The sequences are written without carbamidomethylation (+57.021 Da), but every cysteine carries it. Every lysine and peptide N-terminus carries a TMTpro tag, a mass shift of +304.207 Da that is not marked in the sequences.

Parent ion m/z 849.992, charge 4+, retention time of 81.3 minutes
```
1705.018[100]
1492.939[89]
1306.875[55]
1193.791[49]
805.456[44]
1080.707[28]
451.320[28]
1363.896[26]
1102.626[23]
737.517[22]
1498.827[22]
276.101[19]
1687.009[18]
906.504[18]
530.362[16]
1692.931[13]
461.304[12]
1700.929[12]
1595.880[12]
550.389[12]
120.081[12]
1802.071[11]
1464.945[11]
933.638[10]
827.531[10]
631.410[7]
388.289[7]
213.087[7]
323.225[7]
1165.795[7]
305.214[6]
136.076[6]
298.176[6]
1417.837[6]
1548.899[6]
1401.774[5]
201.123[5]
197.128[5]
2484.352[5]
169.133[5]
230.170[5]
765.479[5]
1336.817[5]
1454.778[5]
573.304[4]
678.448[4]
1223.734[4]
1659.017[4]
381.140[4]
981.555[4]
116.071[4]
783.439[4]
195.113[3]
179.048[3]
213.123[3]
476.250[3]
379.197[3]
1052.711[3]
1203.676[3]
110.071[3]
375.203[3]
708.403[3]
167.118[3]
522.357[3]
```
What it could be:
#1 KPVFILGEPDPPPPTTPVTPKPC	0.99
Modified residues: only the fixed ones
Elemental formula: C140[13C]21H257N29[15N]6O41S
Theoretical neutral mass: 3395.9349 Da
Bonds covered: 18 of 22
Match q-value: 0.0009
Protein's organism: Rattus norvegicus
Precursor neutral mass: 3395.939 Da
Order taken from the database: P2-V3, P9-D10, P14-T15, P17-V18
Fragment annotation: 120.081 is F immonium | 167.118 is internal PP-28 | 169.133 is internal PV-28 | 179.048 is y1 | 195.113 is internal PP | 197.128 is internal PV | 201.123 is internal VT | 213.087 is internal PD | 276.101 is y2 | 298.176 is internal TPV | 305.214 is whole tag | 530.362 is internal PK | 631.410 is internal TPK | 708.403 is y3 | 737.517 is b1 | 805.456 is y4 | 827.531 is internal PVTPK | 906.504 is y5 | 933.638 is b3 | 1052.711 is a4 | 1080.707 is b4 | 1102.626 is y7 | 1165.795 is a5 | 1193.791 is b5 | 1203.676 is y8 | 1306.875 is b6 | 1363.896 is b7 | 1401.774 is y10 | 1464.945 is a8 | 1492.939 is b8 | 1498.827 is y11 | 1595.880 is y12 | 1687.009 is b10-18 | 1692.931 is y13 | 1705.018 is b10 | 1802.071 is b11

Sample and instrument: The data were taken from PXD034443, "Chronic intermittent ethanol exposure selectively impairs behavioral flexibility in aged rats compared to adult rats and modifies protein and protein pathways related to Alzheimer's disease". The sample originates from Rattus norvegicus. Sample conditions: material: hippocampus; time: young adult (8 weeks old at start); tmt mix: ethanol gavage and water gavage rats; fraction: 15. The peptides result from digestion with trypsin. Run on Q Exactive HF.